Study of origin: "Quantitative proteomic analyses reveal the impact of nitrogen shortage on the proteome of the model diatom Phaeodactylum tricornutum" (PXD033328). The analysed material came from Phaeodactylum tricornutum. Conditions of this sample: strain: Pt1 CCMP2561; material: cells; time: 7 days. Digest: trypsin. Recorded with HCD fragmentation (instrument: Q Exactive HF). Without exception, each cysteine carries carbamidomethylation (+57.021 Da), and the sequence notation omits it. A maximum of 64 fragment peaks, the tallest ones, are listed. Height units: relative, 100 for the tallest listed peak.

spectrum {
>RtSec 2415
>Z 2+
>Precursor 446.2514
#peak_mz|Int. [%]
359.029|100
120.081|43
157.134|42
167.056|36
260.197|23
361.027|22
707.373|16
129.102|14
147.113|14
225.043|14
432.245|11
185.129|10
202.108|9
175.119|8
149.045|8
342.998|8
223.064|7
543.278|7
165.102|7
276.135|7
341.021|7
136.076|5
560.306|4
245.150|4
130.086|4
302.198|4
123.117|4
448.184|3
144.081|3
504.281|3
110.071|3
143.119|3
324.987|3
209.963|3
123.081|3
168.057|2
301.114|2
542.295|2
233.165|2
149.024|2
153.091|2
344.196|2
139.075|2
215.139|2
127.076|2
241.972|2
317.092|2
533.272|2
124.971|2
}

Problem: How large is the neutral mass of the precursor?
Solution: Subtract 1.00728 from the m/z and multiply the result by 2: 890.488 Da.

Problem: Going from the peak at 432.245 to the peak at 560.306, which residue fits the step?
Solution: Observed difference: 128.061. Matching residue: glutamine (Q). Residue mass: 128.059.

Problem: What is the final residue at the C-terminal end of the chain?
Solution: K, lysine.

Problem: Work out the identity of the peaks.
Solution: immonium F 120.081; a2 157.134; y2 260.197; y6 707.373; y1-H2O 129.102; y1 147.113; y4 432.245; b2 185.129; y5-NH3 543.278; y5 560.306; y1-NH3 130.086; int. FQGD 448.184; int. QGD 301.114; y5-H2O 542.295

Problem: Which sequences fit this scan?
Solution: ALFQGDLK (near certain, 99%)

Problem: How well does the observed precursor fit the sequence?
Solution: Against the calculated m/z of 446.2504, the error is +2.3 ppm.

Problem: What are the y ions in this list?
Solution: y1, y2, y4, y5 and y6.